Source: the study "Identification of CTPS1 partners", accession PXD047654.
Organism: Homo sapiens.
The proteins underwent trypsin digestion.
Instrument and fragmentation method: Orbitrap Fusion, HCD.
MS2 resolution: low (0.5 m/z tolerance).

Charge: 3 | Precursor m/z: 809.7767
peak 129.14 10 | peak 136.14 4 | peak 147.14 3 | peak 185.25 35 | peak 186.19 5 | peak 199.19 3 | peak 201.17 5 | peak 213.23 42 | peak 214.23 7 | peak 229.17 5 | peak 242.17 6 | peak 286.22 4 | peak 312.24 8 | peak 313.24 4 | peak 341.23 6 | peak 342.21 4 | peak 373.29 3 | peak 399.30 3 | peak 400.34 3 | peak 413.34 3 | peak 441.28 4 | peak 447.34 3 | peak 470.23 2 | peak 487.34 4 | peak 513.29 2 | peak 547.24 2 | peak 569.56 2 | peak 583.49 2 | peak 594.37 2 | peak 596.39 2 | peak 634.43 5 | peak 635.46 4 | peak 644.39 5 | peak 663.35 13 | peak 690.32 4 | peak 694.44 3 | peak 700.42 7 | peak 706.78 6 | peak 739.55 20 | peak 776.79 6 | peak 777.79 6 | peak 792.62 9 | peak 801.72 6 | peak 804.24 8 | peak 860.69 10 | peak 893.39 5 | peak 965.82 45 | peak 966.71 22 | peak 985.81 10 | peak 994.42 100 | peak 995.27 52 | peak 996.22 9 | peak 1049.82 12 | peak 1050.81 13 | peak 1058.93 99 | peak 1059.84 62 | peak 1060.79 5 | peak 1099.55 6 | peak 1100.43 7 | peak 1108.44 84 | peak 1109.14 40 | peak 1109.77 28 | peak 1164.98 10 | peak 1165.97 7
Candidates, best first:
1) VLVEGPLNNLRESLMQFSKPR - 0.99
Bond coverage: 10 of 20; Protein match: Regulator of nonsense transcripts 1 (UPF1, Q92900); Precursor neutral mass: 2426.308 Da; Order not shown by the fragments: P6-L7, N8-L14, M15-Q16, K19-R21
Peak assignments:
* 400.34 = y3
* 487.34 = y4
* 634.43 = y5
* 893.39 = y7
* 447.34 = y7(2+)
* 860.69 = y14(2+)
* 965.82 = y16(2+)
* 994.42 = y17(2+)
* 663.35 = y17(3+)
* 1058.93 = y18(2+)
* 1108.44 = y19(2+)
* 739.55 = y19(3+)
* 1164.98 = y20(2+)
* 213.23 = b2
* 312.24 = b3
* 441.28 = b4
* 185.25 = a2
* 1049.82 = b10 or y18-H2O(2+)